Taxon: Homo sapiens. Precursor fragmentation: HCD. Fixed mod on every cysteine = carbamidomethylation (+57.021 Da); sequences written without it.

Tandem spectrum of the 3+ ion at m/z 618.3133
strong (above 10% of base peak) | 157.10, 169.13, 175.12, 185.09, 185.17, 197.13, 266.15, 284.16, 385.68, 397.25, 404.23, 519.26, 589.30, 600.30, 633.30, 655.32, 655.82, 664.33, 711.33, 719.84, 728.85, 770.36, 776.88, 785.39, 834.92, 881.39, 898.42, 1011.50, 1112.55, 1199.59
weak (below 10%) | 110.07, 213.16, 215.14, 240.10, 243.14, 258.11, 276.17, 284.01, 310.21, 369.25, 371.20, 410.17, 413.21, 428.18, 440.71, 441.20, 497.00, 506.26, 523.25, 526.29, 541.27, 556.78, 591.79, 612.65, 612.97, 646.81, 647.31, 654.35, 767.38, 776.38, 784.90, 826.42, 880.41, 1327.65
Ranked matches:
1. SPVLEQSTLQHNN[Deamidated]QTR 0.95
Monoisotopic mass: 1851.9075 Da | Explained intensity: 93% | Protein's organism: Homo sapiens | Precursor neutral mass: 1851.918 Da | Residues whose order the peaks leave open: none
Peak annotations: 110.07 is immonium H, 157.10 is a2, 169.13 is int. PV-CO, 175.12 is y1, 185.09 is b2, 185.17 is int. VL-CO, 197.13 is int. PV, 213.16 is int. VL, 215.14 is int. TL, 240.10 is int. EQ-H2O, 243.14 is int. LE, 258.11 is int. EQ, 266.15 is b3-H2O, 276.17 is y2, 284.16 is b3, 310.21 is int. PVL, 369.25 is a4, 371.20 is int. LEQ, 385.68 is y6(2+), 397.25 is b4, 404.23 is y3, 440.71 is y7-H2O(2+), 441.20 is y7-NH3(2+), 506.26 is y8(2+), 519.26 is y4, 526.29 is b5, 556.78 is y9(2+), 589.30 is y15(3+), 591.79 is y10-NH3(2+), 600.30 is y10(2+), 633.30 is y5, 654.35 is b6, 655.32 is y11-H2O(2+), 655.82 is y11-NH3(2+), 664.33 is y11(2+), 719.84 is y12-H2O(2+), 728.85 is y12(2+), 770.36 is y6, 776.38 is y13-H2O(2+), 776.88 is y13-NH3(2+), 785.39 is y13(2+), 826.42 is y14-NH3(2+), 834.92 is y14(2+), 880.41 is y7-H2O, 881.39 is y7-NH3, 898.42 is y7, 1011.50 is y8, 1112.55 is y9, 1199.59 is y10, 1327.65 is y11